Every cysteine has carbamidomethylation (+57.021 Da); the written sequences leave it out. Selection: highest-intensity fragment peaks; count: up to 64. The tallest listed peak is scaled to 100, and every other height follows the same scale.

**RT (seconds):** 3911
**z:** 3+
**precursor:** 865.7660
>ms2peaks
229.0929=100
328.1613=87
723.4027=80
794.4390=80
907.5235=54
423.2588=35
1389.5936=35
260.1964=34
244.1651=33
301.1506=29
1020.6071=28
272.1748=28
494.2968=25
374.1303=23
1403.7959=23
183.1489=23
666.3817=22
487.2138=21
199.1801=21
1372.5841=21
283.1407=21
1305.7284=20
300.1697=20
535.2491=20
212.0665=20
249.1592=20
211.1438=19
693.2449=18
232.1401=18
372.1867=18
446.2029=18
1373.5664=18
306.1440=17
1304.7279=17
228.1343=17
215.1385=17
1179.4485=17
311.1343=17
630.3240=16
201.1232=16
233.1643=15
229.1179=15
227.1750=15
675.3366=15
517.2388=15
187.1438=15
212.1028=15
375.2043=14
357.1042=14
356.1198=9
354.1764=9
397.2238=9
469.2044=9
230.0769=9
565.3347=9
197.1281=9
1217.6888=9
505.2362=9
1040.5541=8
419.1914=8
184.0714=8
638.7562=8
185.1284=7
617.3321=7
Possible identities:
- GNSDIGSGFNDDPLWLIAGTAAYLK - 0.50
- GNSDIGSGFNDDPLWLIAGTAAYIK - 0.50
Measured neutral mass: 2594.276 Da
Matched peaks under the best match: 260.1964 = y2, 301.1506 = int AGTA, 306.1440 = int AAY, 356.1198 = b4-H2O, 357.1042 = b4-NH3, 374.1303 = b4, 397.2238 = int PLW, 423.2588 = y3, 469.2044 = b5-H2O, 487.2138 = b5, 494.2968 = y4, 565.3347 = y5, 666.3817 = y6, 723.4027 = y7, 794.4390 = y8, 907.5235 = y9, 1020.6071 = y10, 1179.4485 = b12, 1389.5936 = b14

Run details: The peptides come from proteins digested with trypsin. Precursors were fragmented using HCD; instrument: Q Exactive.